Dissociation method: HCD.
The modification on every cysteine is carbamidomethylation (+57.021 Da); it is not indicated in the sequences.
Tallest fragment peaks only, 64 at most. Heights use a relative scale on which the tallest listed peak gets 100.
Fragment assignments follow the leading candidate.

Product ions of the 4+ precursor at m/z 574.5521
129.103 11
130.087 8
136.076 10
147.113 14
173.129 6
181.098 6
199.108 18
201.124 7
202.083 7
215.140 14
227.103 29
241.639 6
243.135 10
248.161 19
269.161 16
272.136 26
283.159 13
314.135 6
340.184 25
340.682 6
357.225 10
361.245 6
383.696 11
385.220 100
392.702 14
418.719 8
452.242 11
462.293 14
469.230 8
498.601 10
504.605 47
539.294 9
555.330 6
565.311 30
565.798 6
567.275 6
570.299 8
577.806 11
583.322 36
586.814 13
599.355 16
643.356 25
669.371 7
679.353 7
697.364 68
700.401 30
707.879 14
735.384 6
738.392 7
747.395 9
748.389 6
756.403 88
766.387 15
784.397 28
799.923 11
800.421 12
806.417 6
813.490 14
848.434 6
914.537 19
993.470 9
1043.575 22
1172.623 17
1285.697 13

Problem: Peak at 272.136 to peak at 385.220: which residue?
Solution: The gap equals 113.084 and corresponds to leucine or isoleucine (L/I), which has a residue mass of 113.084.

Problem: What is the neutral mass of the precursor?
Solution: The expression (m/z − 1.00728) × 4 evaluates to 2294.179 Da.

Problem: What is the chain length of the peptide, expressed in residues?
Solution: The peptide is 20 residues long.

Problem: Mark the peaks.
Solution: 147.11 is y1 +K; 248.16 is y2 +T; 361.25 is y3 +I; 462.29 is y4 +T; 599.36 is y5 +H; 700.40 is y6 +T; 813.49 is y7 +L; 914.54 is y8 +T; 1043.58 is y9 +E; 1172.62 is y10 +E; 586.81 is y10^2; 1285.70 is y11 +L; 643.36 is y11^2; 707.88 is y12^2 +E; 756.40 is y13^2 +P; 504.61 is y13^3; 799.92 is y14^2 +S; 272.14 is b2 +RD; 385.22 is b3 +I; 241.64 is b4^2 +P; 583.32 is b5 +T; 697.36 is b6 +N; 784.40 is b7 +S; 392.70 is b7^2; 129.10 is y1-H2O; 130.09 is y1-NH3; 577.81 is y10-H2O^2; 747.40 is y13-H2O^2; 848.43 is y15-NH3^2; 565.31 is b5-H2O; 283.16 is b5-H2O^2; 679.35 is b6-H2O; 340.18 is b6-H2O^2; 766.39 is b7-H2O; 383.70 is b7-H2O^2; 993.47 is b9-NH3; 357.23 is a3; 555.33 is a5; 669.37 is a6; 570.30 is prec-NH3^4; 181.10 is int(PT-H2O); 199.11 is int(PT); 202.08 is int(NS); 215.14 is int(TL); 227.10 is int(PE); 243.14 is int(EL); 314.14 is int(SPE); 469.23 is int(PELE); 800.42 is y14^2+i

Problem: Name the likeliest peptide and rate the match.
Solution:
#1 RDIPTNSPELEETLTHTITK	near certain